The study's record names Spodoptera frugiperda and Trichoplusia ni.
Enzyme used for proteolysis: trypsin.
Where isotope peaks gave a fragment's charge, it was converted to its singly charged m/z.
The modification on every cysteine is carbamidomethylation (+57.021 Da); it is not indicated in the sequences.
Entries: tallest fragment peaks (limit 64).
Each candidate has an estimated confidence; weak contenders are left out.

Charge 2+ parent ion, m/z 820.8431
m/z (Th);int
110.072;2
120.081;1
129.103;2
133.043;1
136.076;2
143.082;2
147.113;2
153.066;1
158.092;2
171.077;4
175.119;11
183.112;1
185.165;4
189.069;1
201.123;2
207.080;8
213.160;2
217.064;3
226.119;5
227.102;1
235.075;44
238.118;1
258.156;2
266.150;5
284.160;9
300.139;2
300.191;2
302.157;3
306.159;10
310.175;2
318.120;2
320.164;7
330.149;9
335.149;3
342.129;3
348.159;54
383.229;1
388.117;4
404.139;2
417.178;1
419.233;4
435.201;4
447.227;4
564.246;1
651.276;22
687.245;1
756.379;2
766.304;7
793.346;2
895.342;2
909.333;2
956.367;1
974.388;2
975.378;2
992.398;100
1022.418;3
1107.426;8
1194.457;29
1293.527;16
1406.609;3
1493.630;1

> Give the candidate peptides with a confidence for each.
M(+15.99)SLVSDPEDSEEMR
Probability: 99%
Also possible: none

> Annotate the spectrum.
158.092 = y1-NH3, 171.077 = b2-CH4SO, 175.119 = y1, 183.112 = int(SL-H2O), 185.165 = int(LV-CO), 201.123 = int(SL), 207.080 = a2, 213.160 = int(LV), 217.064 = b2-H2O, 227.102 = int(PE), 235.075 = b2, 284.160 = b3-CH4SO, 300.191 = int(SLV), 306.159 = y2, 320.164 = a3, 330.149 = b3-H2O, 342.129 = int(DPE), 348.159 = b3, 383.229 = b4-CH4SO, 419.233 = a4, 435.201 = y3, 447.227 = b4, 564.246 = y4, 651.276 = y5, 687.245 = int(PEDSEE), 766.304 = y6, 895.342 = y7, 974.388 = y8-H2O, 975.378 = y8-NH3, 992.398 = y8, 1107.426 = y9, 1194.457 = y10, 1293.527 = y11, 1406.609 = y12, 1493.630 = y13

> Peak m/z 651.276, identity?
At m/z 651.276 the ion is y5, which denotes the last 5 residues (SEEMR), charge 1+.

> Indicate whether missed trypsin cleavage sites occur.
Missed sites: 0.

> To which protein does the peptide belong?
Nipped-B protein (LOC118267316, A0A9R0E5C2, Spodoptera frugiperda), residues 524 to 537; the same sequence is also encoded elsewhere (other genes: 2).